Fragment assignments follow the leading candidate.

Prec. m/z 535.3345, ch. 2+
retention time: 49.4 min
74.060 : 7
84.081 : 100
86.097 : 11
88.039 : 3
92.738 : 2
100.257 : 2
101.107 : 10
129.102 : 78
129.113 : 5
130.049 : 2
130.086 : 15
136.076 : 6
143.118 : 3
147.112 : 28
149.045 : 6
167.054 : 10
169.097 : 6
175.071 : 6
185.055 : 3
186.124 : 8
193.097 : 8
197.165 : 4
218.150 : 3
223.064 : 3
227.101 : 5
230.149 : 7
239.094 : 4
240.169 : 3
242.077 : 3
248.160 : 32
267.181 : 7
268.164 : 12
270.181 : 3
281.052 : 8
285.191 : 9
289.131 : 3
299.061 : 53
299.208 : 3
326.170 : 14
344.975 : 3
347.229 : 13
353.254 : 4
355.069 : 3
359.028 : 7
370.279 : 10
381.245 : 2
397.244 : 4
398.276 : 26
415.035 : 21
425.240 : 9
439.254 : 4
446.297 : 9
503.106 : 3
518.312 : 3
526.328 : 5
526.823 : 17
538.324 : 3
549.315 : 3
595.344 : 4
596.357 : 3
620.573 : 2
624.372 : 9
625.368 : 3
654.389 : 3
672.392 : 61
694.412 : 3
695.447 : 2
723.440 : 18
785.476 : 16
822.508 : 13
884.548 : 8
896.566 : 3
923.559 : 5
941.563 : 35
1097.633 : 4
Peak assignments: y(1) +K at 147.112, y(2) +T at 248.160, y(3) +V at 347.229, y(4) +V at 446.297, y(6) +PE at 672.392, y(7) +L at 785.476, y(8) +V at 884.548, y(9) +G at 941.563, b(2) +KG at 186.124, b(3) +V at 285.191, b(4) +L at 398.276, b(6) +PE at 624.372, b(7) +V at 723.440, b(8) +V at 822.508, b(9) +T at 923.559, y(1)-H2O at 129.102, y(1)-NH3 at 130.086, y(2)-H2O at 230.149, y(6)-H2O at 654.389, b(2)-NH3 at 169.097, b(3)-H2O at 267.181, b(3)-NH3 at 268.164, b(4)-NH3 at 381.245, a(1) at 101.107, a(4) at 370.279, a(7) at 695.447, precursor-H2O^2+ at 526.328, precursor-NH3^2+ at 526.823, internal PE at 227.101, internal GVL at 270.181, internal PEV at 326.170, internal PEVV at 425.240, internal VLPE at 439.254, imm. T at 74.060, imm. K-NH3 at 84.081, imm. L/I at 86.097
Hits:
  KGVLPEVVTK [high, 99%]
Modifications: none | Chemical formula: C49H88N12O14 | Calculated monoisotopic mass: 1068.6543 Da | Precursor mass error: +0.1 ppm | Organism: Bacillus atrophaeus | Measured neutral mass: 1068.654 Da

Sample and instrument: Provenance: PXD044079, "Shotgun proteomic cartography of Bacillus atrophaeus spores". The sample comes from Bacillus atrophaeus ATCC 9372. Sample conditions: strain: ATCC 9372; material: spores; extract: SDS-PAGE single band, trypsin digest. The peptides result from digestion with trypsin. Instrument: Q Exactive HF.